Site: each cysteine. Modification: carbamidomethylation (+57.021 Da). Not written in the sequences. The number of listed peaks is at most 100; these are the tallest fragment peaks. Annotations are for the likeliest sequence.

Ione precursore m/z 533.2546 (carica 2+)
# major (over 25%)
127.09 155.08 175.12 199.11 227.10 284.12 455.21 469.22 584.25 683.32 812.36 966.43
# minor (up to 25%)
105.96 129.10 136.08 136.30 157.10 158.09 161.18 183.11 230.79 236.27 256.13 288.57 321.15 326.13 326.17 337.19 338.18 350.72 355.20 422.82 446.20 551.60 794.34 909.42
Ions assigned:
- y1, 175.12
- y2, 338.18
- y3, 469.22
- y4, 584.25
- y5, 683.32
- y6, 812.36
- y7, 909.42
- y7^2+, 455.21
- y8, 966.43
- b2, 157.10
- y1-17, 158.09
- y2-17, 321.15
- y6-18, 794.34
- y7-18^2+, 446.20
- a2, 129.10
- int GP-28, 127.09
- int GP, 155.08
- int PE-28, 199.11
- int PE, 227.10
- int GPE, 284.12
- int PEV, 326.17
- Y immonium, 136.08
Peptide candidates:
  VGPEVDMYR | 0.99
Modifications: none
Calculated monoisotopic mass: 1064.4961 Da
Explained intensity: 91%
Backbone bonds with an ion: 8 of 8
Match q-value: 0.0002
Protein: Fibrinogen gamma chain (fgg, A0A1S3RF10)
Position in protein: 286-294

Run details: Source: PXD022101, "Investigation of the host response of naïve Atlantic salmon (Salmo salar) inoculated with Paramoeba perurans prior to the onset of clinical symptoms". The biological material was derived from Salmo salar. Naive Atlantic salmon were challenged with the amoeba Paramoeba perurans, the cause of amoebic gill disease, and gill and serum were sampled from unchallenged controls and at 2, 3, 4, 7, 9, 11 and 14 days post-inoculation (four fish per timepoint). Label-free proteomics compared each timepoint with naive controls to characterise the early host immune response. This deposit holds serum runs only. Sample details: material: blood serum. Protease used: trypsin. The measurements used Q Exactive as the mass spectrometer and HCD for fragmentation.